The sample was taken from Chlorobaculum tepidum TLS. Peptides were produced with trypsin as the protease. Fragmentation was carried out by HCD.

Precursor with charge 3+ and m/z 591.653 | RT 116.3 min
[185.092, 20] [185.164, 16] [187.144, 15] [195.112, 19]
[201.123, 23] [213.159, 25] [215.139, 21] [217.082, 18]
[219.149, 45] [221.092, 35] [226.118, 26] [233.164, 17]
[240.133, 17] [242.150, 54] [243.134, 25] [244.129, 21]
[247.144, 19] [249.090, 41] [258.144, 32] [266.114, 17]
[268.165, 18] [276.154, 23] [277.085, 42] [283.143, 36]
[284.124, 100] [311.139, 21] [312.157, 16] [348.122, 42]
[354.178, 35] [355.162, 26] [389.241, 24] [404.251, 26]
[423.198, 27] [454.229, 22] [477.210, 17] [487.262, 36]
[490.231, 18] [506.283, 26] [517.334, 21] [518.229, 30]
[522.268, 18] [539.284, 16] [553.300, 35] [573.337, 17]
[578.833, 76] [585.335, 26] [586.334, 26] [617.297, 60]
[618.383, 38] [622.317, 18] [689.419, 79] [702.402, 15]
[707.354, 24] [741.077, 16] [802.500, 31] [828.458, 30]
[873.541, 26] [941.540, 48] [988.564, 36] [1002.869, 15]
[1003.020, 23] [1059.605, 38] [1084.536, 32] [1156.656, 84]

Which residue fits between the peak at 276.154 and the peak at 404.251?
A difference of 128.097 is observed; it matches lysine (K), residue mass 128.095.

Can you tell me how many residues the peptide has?
17 residues long.

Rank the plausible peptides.
M(+15.99)EAGIVPADALATIKEK
Reliability: firm, 99%

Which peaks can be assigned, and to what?
242.150: int(AGI)
249.090: a(2)
258.144: y(2)-H2O
268.165: int(VPA)
276.154: y(2)
277.085: b(2)
284.124: b(3)-CH4SO
348.122: b(3)
355.162: int(PADA)
404.251: y(3)
454.229: b(5)-CH4SO
490.231: a(5)
517.334: y(4)
518.229: b(5)
539.284: int(PADALA)
553.300: b(6)-CH4SO
578.833: y(11)^2
617.297: b(6)
618.383: y(5)
689.419: y(6)
802.500: y(7)
873.541: y(8)
988.564: y(9)
1059.605: y(10)
1084.536: b(11)
1156.656: y(11)

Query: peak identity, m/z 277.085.
Peak m/z 277.085 -> b(2): the first 2 residues (ME), charge 1+.

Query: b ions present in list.
b2, b3, b5, b6 and b11.

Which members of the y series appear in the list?
y2, y3, y4, y5, y6, y7, y8, y9, y10 and y11.